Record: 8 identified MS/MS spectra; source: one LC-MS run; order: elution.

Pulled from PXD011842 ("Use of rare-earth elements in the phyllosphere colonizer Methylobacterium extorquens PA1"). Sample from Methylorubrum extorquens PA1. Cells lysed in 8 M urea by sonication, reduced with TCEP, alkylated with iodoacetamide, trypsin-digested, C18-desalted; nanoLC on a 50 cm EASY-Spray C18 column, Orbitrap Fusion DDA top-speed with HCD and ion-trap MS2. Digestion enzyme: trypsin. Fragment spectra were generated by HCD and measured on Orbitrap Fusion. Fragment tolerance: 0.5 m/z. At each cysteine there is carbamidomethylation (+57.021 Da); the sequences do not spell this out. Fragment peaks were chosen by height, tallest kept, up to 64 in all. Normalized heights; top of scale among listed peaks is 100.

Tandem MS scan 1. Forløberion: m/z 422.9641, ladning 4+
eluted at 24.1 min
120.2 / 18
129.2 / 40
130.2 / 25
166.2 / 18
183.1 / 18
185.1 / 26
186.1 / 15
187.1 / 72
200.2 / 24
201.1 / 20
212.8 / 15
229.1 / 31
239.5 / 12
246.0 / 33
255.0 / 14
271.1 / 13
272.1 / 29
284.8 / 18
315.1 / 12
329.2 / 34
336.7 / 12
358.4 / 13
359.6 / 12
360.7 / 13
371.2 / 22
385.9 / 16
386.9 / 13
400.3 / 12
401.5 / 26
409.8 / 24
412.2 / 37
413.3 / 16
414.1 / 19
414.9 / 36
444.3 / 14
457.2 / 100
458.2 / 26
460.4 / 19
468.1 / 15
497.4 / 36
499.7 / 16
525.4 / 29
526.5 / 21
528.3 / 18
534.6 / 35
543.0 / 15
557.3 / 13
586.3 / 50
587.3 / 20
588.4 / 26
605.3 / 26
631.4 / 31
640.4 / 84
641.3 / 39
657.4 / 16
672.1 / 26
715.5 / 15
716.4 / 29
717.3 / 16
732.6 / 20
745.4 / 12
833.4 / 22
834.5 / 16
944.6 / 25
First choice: AQFDRGEIDAEGKPR
Certainty: very high
PTMs: none
Residues the ladder does not order: A1-Q2, D4-D9, P14-R15
Labelled peaks:
120.2 / 18 "Imm-F"
129.2 / 40 "?"
130.2 / 25 "?"
166.2 / 18 "?"
183.1 / 18 "b2-NH3"
185.1 / 26 "?"
186.1 / 15 "?"
187.1 / 72 "?"
200.2 / 24 "b2"
201.1 / 20 "?"
212.8 / 15 "?"
229.1 / 31 "y4(2+)"
239.5 / 12 "?"
246.0 / 33 "?"
255.0 / 14 "?"
271.1 / 13 "?"
272.1 / 29 "y2"
284.8 / 18 "?"
315.1 / 12 "?"
329.2 / 34 "?"
336.7 / 12 "?"
358.4 / 13 "?"
359.6 / 12 "?"
360.7 / 13 "?"
371.2 / 22 "?"
385.9 / 16 "?"
386.9 / 13 "?"
400.3 / 12 "y3"
401.5 / 26 "?"
409.8 / 24 "?"
412.2 / 37 "?"
413.3 / 16 "?"
414.1 / 19 "?"
414.9 / 36 "?"
444.3 / 14 "?"
457.2 / 100 "y4"
458.2 / 26 "y4 13C"
460.4 / 19 "?"
468.1 / 15 "?"
497.4 / 36 "y13(3+)"
499.7 / 16 "?"
525.4 / 29 "?"
526.5 / 21 "?"
528.3 / 18 "?"
534.6 / 35 "?"
543.0 / 15 "?"
557.3 / 13 "?"
586.3 / 50 "y5"
587.3 / 20 "y5 13C"
588.4 / 26 "?"
605.3 / 26 "?"
631.4 / 31 "?"
640.4 / 84 "?"
641.3 / 39 "?"
657.4 / 16 "y6"
672.1 / 26 "y12(2+)"
715.5 / 15 "?"
716.4 / 29 "?"
717.3 / 16 "?"
732.6 / 20 "?"
745.4 / 12 "y13(2+)"
833.4 / 22 "?"
834.5 / 16 "?"
944.6 / 25 "?"

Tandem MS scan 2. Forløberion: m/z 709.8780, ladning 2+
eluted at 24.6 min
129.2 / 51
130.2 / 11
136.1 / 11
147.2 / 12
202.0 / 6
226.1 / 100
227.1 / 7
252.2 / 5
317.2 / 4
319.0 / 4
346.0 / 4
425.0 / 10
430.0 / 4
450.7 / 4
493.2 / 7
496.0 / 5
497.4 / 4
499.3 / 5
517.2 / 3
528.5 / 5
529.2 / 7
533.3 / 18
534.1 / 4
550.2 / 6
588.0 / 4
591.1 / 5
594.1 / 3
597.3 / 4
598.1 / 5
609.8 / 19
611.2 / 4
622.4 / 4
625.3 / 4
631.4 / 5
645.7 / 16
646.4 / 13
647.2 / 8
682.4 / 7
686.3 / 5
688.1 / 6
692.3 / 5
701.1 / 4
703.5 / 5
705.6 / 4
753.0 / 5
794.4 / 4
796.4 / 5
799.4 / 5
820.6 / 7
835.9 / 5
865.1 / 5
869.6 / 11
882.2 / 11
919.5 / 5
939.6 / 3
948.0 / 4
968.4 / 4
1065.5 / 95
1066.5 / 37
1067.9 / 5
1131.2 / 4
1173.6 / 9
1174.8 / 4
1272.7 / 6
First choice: GAPKPVASCAYAVK
Certainty: very high
PTMs: only the fixed ones
Residues the ladder does not order: G1-A2, P5-V6, A7-A10
Labelled peaks:
129.2 / 51 "b2"
130.2 / 11 "?"
136.1 / 11 "Imm-Y"
147.2 / 12 "y1"
202.0 / 6 "?"
226.1 / 100 "b3"
227.1 / 7 "?"
252.2 / 5 "?"
317.2 / 4 "y3"
319.0 / 4 "?"
346.0 / 4 "?"
425.0 / 10 "?"
430.0 / 4 "?"
450.7 / 4 "?"
493.2 / 7 "?"
496.0 / 5 "?"
497.4 / 4 "?"
499.3 / 5 "?"
517.2 / 3 "?"
528.5 / 5 "?"
529.2 / 7 "?"
533.3 / 18 "b6-NH3 or y5-H2O"
534.1 / 4 "?"
550.2 / 6 "b6"
588.0 / 4 "?"
591.1 / 5 "?"
594.1 / 3 "?"
597.3 / 4 "y11(2+)"
598.1 / 5 "?"
609.8 / 19 "?"
611.2 / 4 "?"
622.4 / 4 "?"
625.3 / 4 "?"
631.4 / 5 "?"
645.7 / 16 "y12(2+)"
646.4 / 13 "?"
647.2 / 8 "?"
682.4 / 7 "?"
686.3 / 5 "?"
688.1 / 6 "?"
692.3 / 5 "?"
701.1 / 4 "?"
703.5 / 5 "?"
705.6 / 4 "?"
753.0 / 5 "?"
794.4 / 4 "?"
796.4 / 5 "?"
799.4 / 5 "?"
820.6 / 7 "?"
835.9 / 5 "?"
865.1 / 5 "?"
869.6 / 11 "y8"
882.2 / 11 "?"
919.5 / 5 "?"
939.6 / 3 "b10"
948.0 / 4 "?"
968.4 / 4 "?"
1065.5 / 95 "y10"
1066.5 / 37 "y10 13C"
1067.9 / 5 "?"
1131.2 / 4 "?"
1173.6 / 9 "b12"
1174.8 / 4 "b12 13C"
1272.7 / 6 "?"

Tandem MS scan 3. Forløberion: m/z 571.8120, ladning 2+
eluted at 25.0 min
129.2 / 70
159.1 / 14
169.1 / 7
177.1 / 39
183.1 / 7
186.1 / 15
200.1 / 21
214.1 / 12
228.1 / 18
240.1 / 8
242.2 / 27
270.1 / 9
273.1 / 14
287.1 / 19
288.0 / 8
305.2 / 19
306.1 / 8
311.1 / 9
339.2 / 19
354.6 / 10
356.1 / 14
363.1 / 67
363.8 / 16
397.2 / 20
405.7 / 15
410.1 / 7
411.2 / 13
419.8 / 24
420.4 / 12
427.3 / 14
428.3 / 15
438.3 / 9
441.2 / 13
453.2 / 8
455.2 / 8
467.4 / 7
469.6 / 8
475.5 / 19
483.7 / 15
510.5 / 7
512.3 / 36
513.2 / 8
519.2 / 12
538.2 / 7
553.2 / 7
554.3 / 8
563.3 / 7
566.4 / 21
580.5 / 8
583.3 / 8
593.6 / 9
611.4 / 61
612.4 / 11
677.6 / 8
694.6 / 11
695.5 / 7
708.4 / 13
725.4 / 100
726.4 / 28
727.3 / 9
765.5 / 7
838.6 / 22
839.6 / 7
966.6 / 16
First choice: SGKPAAVNLQAS
Certainty: very high
PTMs: none
Residues the ladder does not order: S1-K3, P4-A5, A11-S12
Labelled peaks:
129.2 / 70 "?"
159.1 / 14 "y2-H2O"
169.1 / 7 "?"
177.1 / 39 "y2"
183.1 / 7 "?"
186.1 / 15 "?"
200.1 / 21 "?"
214.1 / 12 "?"
228.1 / 18 "?"
240.1 / 8 "?"
242.2 / 27 "?"
270.1 / 9 "?"
273.1 / 14 "b3"
287.1 / 19 "?"
288.0 / 8 "?"
305.2 / 19 "y3"
306.1 / 8 "?"
311.1 / 9 "?"
339.2 / 19 "?"
354.6 / 10 "?"
356.1 / 14 "?"
363.1 / 67 "b8(2+)"
363.8 / 16 "?"
397.2 / 20 "?"
405.7 / 15 "?"
410.1 / 7 "?"
411.2 / 13 "?"
419.8 / 24 "?"
420.4 / 12 "?"
427.3 / 14 "?"
428.3 / 15 "?"
438.3 / 9 "?"
441.2 / 13 "b5"
453.2 / 8 "?"
455.2 / 8 "?"
467.4 / 7 "?"
469.6 / 8 "?"
475.5 / 19 "?"
483.7 / 15 "?"
510.5 / 7 "?"
512.3 / 36 "b6"
513.2 / 8 "b6 13C"
519.2 / 12 "?"
538.2 / 7 "?"
553.2 / 7 "?"
554.3 / 8 "?"
563.3 / 7 "?"
566.4 / 21 "?"
580.5 / 8 "?"
583.3 / 8 "a7"
593.6 / 9 "?"
611.4 / 61 "b7"
612.4 / 11 "b7 13C"
677.6 / 8 "?"
694.6 / 11 "?"
695.5 / 7 "?"
708.4 / 13 "b8-NH3"
725.4 / 100 "b8"
726.4 / 28 "b8 13C"
727.3 / 9 "?"
765.5 / 7 "?"
838.6 / 22 "b9"
839.6 / 7 "b9 13C"
966.6 / 16 "b10"

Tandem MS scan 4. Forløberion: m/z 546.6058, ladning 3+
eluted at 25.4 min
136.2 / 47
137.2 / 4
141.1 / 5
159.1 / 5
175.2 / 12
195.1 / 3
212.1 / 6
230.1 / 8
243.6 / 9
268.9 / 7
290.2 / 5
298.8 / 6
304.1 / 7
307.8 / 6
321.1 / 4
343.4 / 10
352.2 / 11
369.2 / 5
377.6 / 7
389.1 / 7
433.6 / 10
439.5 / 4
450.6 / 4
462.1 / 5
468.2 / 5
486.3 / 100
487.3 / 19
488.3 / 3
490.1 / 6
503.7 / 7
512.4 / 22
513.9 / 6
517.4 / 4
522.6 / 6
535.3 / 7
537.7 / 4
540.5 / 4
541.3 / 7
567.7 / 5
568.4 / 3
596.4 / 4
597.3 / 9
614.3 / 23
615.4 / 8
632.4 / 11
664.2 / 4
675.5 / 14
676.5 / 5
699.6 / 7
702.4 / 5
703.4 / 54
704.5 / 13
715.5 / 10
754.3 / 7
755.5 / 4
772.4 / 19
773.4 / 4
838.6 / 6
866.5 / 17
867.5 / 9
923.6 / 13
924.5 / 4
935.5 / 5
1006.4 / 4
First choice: RPAGYSAYGTQPVDR
Certainty: very high
PTMs: none
Residues the ladder does not order: R1-S6, T10-Q11, P12-V13
Labelled peaks:
136.2 / 47 "Imm-Y"
137.2 / 4 "?"
141.1 / 5 "?"
159.1 / 5 "?"
175.2 / 12 "y1"
195.1 / 3 "?"
212.1 / 6 "?"
230.1 / 8 "?"
243.6 / 9 "y4(2+)"
268.9 / 7 "?"
290.2 / 5 "y2"
298.8 / 6 "?"
304.1 / 7 "?"
307.8 / 6 "?"
321.1 / 4 "?"
343.4 / 10 "b7-H2O(2+)"
352.2 / 11 "b7(2+)"
369.2 / 5 "?"
377.6 / 7 "?"
389.1 / 7 "?"
433.6 / 10 "b8(2+)"
439.5 / 4 "?"
450.6 / 4 "?"
462.1 / 5 "?"
468.2 / 5 "?"
486.3 / 100 "y4"
487.3 / 19 "y4 13C"
488.3 / 3 "?"
490.1 / 6 "?"
503.7 / 7 "?"
512.4 / 22 "?"
513.9 / 6 "?"
517.4 / 4 "a5"
522.6 / 6 "?"
535.3 / 7 "?"
537.7 / 4 "?"
540.5 / 4 "?"
541.3 / 7 "?"
567.7 / 5 "?"
568.4 / 3 "?"
596.4 / 4 "y5-H2O"
597.3 / 9 "y5-NH3"
614.3 / 23 "y5 or b6-H2O"
615.4 / 8 "?"
632.4 / 11 "b6"
664.2 / 4 "?"
675.5 / 14 "?"
676.5 / 5 "?"
699.6 / 7 "?"
702.4 / 5 "?"
703.4 / 54 "b7"
704.5 / 13 "b7 13C"
715.5 / 10 "y6"
754.3 / 7 "?"
755.5 / 4 "?"
772.4 / 19 "y7"
773.4 / 4 "y7 13C"
838.6 / 6 "?"
866.5 / 17 "b8"
867.5 / 9 "b8 13C"
923.6 / 13 "b9"
924.5 / 4 "b9 13C"
935.5 / 5 "y8"
1006.4 / 4 "?"

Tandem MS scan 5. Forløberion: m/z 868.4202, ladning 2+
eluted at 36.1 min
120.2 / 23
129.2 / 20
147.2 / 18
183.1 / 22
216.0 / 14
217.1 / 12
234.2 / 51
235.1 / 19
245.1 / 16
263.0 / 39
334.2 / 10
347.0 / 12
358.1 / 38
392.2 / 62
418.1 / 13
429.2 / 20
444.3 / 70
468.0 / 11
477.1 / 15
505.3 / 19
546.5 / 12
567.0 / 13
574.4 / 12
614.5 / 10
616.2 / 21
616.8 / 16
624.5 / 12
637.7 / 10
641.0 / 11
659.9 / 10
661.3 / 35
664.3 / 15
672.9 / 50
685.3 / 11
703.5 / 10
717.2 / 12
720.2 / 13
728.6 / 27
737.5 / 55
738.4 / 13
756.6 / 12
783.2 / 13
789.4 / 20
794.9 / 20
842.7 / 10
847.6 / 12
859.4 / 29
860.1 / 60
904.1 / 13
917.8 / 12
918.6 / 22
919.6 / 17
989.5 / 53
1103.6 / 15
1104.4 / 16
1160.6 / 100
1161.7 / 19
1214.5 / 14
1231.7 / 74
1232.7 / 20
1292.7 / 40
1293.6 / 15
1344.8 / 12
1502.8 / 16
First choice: FDELAGNAEKGCPISK
Certainty: very high
PTMs: only the fixed ones
Residues the ladder does not order: none
Labelled peaks:
120.2 / 23 "?"
129.2 / 20 "y1-H2O"
147.2 / 18 "y1"
183.1 / 22 "?"
216.0 / 14 "?"
217.1 / 12 "?"
234.2 / 51 "y2"
235.1 / 19 "?"
245.1 / 16 "b2-H2O"
263.0 / 39 "b2"
334.2 / 10 "?"
347.0 / 12 "y3"
358.1 / 38 "?"
392.2 / 62 "b3"
418.1 / 13 "?"
429.2 / 20 "?"
444.3 / 70 "y4"
468.0 / 11 "?"
477.1 / 15 "a4"
505.3 / 19 "b4"
546.5 / 12 "?"
567.0 / 13 "b11(2+)"
574.4 / 12 "?"
614.5 / 10 "?"
616.2 / 21 "?"
616.8 / 16 "?"
624.5 / 12 "?"
637.7 / 10 "?"
641.0 / 11 "?"
659.9 / 10 "?"
661.3 / 35 "y6"
664.3 / 15 "?"
672.9 / 50 "y13(2+)"
685.3 / 11 "?"
703.5 / 10 "?"
717.2 / 12 "?"
720.2 / 13 "?"
728.6 / 27 "?"
737.5 / 55 "y14(2+)"
738.4 / 13 "?"
756.6 / 12 "?"
783.2 / 13 "?"
789.4 / 20 "y7"
794.9 / 20 "y15(2+)"
842.7 / 10 "?"
847.6 / 12 "?"
859.4 / 29 "precursor-H2O(2+)"
860.1 / 60 "?"
904.1 / 13 "?"
917.8 / 12 "?"
918.6 / 22 "y8"
919.6 / 17 "?"
989.5 / 53 "y9"
1103.6 / 15 "y10"
1104.4 / 16 "?"
1160.6 / 100 "y11"
1161.7 / 19 "y11 13C"
1214.5 / 14 "?"
1231.7 / 74 "y12"
1232.7 / 20 "y12 13C"
1292.7 / 40 "b12"
1293.6 / 15 "b12 13C"
1344.8 / 12 "y13"
1502.8 / 16 "b14"

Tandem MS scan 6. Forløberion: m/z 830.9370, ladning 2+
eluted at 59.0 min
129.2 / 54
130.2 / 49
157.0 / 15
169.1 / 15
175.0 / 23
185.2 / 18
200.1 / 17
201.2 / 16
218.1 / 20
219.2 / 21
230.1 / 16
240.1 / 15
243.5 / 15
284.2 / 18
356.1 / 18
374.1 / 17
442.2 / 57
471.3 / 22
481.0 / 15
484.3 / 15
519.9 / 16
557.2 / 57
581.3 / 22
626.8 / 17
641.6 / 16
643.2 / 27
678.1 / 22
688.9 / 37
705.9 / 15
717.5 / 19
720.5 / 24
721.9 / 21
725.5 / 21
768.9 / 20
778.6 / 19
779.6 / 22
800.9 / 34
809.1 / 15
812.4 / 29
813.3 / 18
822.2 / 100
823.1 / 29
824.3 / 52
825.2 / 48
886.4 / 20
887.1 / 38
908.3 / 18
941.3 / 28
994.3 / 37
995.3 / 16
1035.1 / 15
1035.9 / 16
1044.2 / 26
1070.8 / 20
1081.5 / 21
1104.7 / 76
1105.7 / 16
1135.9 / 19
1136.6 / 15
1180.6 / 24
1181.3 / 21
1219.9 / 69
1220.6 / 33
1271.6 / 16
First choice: RVADDAALEPLFTSR
Certainty: high
PTMs: none
Residues the ladder does not order: R1-D4, A6-L8, L11-S14
Labelled peaks:
129.2 / 54 "a1"
130.2 / 49 "?"
157.0 / 15 "y1-H2O"
169.1 / 15 "?"
175.0 / 23 "y1"
185.2 / 18 "?"
200.1 / 17 "?"
201.2 / 16 "?"
218.1 / 20 "?"
219.2 / 21 "?"
230.1 / 16 "?"
240.1 / 15 "?"
243.5 / 15 "?"
284.2 / 18 "?"
356.1 / 18 "?"
374.1 / 17 "?"
442.2 / 57 "b4"
471.3 / 22 "?"
481.0 / 15 "?"
484.3 / 15 "?"
519.9 / 16 "b10(2+)"
557.2 / 57 "b5"
581.3 / 22 "?"
626.8 / 17 "?"
641.6 / 16 "?"
643.2 / 27 "?"
678.1 / 22 "?"
688.9 / 37 "?"
705.9 / 15 "?"
717.5 / 19 "?"
720.5 / 24 "y6"
721.9 / 21 "?"
725.5 / 21 "?"
768.9 / 20 "?"
778.6 / 19 "?"
779.6 / 22 "?"
800.9 / 34 "?"
809.1 / 15 "?"
812.4 / 29 "b8"
813.3 / 18 "b8 13C"
822.2 / 100 "precursor-H2O(2+)"
823.1 / 29 "?"
824.3 / 52 "?"
825.2 / 48 "?"
886.4 / 20 "?"
887.1 / 38 "?"
908.3 / 18 "?"
941.3 / 28 "b9"
994.3 / 37 "?"
995.3 / 16 "?"
1035.1 / 15 "?"
1035.9 / 16 "?"
1044.2 / 26 "?"
1070.8 / 20 "?"
1081.5 / 21 "?"
1104.7 / 76 "y10"
1105.7 / 16 "y10 13C"
1135.9 / 19 "?"
1136.6 / 15 "?"
1180.6 / 24 "?"
1181.3 / 21 "?"
1219.9 / 69 "y11"
1220.6 / 33 "?"
1271.6 / 16 "?"

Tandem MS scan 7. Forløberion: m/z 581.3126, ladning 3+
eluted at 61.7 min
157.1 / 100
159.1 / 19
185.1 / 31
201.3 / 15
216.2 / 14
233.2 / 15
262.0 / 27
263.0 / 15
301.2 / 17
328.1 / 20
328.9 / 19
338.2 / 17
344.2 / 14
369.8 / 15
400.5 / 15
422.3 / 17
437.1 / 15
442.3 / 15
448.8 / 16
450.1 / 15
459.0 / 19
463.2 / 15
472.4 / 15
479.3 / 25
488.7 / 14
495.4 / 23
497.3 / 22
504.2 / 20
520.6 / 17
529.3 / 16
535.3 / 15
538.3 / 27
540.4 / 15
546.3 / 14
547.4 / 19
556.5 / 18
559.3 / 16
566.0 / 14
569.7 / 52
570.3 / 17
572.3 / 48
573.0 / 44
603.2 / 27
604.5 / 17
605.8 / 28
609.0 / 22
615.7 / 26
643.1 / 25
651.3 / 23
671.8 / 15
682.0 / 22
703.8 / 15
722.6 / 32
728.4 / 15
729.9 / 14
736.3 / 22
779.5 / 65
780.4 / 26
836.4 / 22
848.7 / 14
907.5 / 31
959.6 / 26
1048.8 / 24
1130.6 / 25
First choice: ALSGALVAEHAAFLESR
Certainty: very high
PTMs: none
Residues the ladder does not order: G4-A5, A8-A11, L14-E15, S16-R17
Labelled peaks:
157.1 / 100 "a2"
159.1 / 19 "?"
185.1 / 31 "b2"
201.3 / 15 "?"
216.2 / 14 "?"
233.2 / 15 "?"
262.0 / 27 "y2"
263.0 / 15 "?"
301.2 / 17 "?"
328.1 / 20 "?"
328.9 / 19 "?"
338.2 / 17 "?"
344.2 / 14 "?"
369.8 / 15 "?"
400.5 / 15 "?"
422.3 / 17 "?"
437.1 / 15 "?"
442.3 / 15 "?"
448.8 / 16 "?"
450.1 / 15 "?"
459.0 / 19 "?"
463.2 / 15 "?"
472.4 / 15 "?"
479.3 / 25 "?"
488.7 / 14 "?"
495.4 / 23 "?"
497.3 / 22 "?"
504.2 / 20 "y4"
520.6 / 17 "?"
529.3 / 16 "?"
535.3 / 15 "?"
538.3 / 27 "?"
540.4 / 15 "?"
546.3 / 14 "b12(2+)"
547.4 / 19 "?"
556.5 / 18 "?"
559.3 / 16 "?"
566.0 / 14 "y10(2+)"
569.7 / 52 "?"
570.3 / 17 "?"
572.3 / 48 "?"
573.0 / 44 "?"
603.2 / 27 "?"
604.5 / 17 "?"
605.8 / 28 "?"
609.0 / 22 "?"
615.7 / 26 "y11(2+)"
643.1 / 25 "?"
651.3 / 23 "y5"
671.8 / 15 "y12(2+)"
682.0 / 22 "?"
703.8 / 15 "?"
722.6 / 32 "y6"
728.4 / 15 "?"
729.9 / 14 "?"
736.3 / 22 "y14(2+)"
779.5 / 65 "y15(2+)"
780.4 / 26 "?"
836.4 / 22 "y16(2+)"
848.7 / 14 "?"
907.5 / 31 "?"
959.6 / 26 "?"
1048.8 / 24 "?"
1130.6 / 25 "y10"

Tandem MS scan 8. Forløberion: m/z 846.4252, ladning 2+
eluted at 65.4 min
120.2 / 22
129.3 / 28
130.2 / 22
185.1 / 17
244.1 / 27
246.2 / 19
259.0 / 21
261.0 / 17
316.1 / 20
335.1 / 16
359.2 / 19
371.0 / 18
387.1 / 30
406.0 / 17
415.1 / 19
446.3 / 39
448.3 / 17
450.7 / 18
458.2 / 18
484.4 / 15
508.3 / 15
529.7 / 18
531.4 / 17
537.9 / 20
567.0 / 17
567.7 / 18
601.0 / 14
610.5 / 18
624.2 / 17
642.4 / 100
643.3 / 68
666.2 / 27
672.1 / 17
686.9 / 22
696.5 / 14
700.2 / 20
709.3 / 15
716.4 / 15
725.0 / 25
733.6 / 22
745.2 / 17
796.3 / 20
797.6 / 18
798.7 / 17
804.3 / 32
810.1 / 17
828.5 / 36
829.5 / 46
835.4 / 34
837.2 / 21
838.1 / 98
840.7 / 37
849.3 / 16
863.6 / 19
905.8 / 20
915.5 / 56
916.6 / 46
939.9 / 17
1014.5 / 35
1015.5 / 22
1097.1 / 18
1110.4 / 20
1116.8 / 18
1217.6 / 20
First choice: EFGAATTVSWPVGQGGK
Certainty: high
PTMs: none
Residues the ladder does not order: E1-T7, P11-V12, G13-Q14, G15-K17
Labelled peaks:
120.2 / 22 "Imm-F"
129.3 / 28 "?"
130.2 / 22 "?"
185.1 / 17 "?"
244.1 / 27 "?"
246.2 / 19 "?"
259.0 / 21 "b2-H2O"
261.0 / 17 "y3"
316.1 / 20 "b3-H2O"
335.1 / 16 "?"
359.2 / 19 "?"
371.0 / 18 "?"
387.1 / 30 "b4-H2O"
406.0 / 17 "?"
415.1 / 19 "?"
446.3 / 39 "y5"
448.3 / 17 "a5"
450.7 / 18 "?"
458.2 / 18 "b5-H2O"
484.4 / 15 "?"
508.3 / 15 "?"
529.7 / 18 "?"
531.4 / 17 "?"
537.9 / 20 "?"
567.0 / 17 "?"
567.7 / 18 "?"
601.0 / 14 "?"
610.5 / 18 "?"
624.2 / 17 "?"
642.4 / 100 "y7"
643.3 / 68 "?"
666.2 / 27 "?"
672.1 / 17 "?"
686.9 / 22 "?"
696.5 / 14 "?"
700.2 / 20 "?"
709.3 / 15 "?"
716.4 / 15 "?"
725.0 / 25 "?"
733.6 / 22 "?"
745.2 / 17 "?"
796.3 / 20 "?"
797.6 / 18 "?"
798.7 / 17 "?"
804.3 / 32 "?"
810.1 / 17 "?"
828.5 / 36 "y8"
829.5 / 46 "?"
835.4 / 34 "?"
837.2 / 21 "?"
838.1 / 98 "?"
840.7 / 37 "?"
849.3 / 16 "?"
863.6 / 19 "?"
905.8 / 20 "?"
915.5 / 56 "y9"
916.6 / 46 "?"
939.9 / 17 "?"
1014.5 / 35 "y10"
1015.5 / 22 "y10 13C"
1097.1 / 18 "?"
1110.4 / 20 "?"
1116.8 / 18 "?"
1217.6 / 20 "?"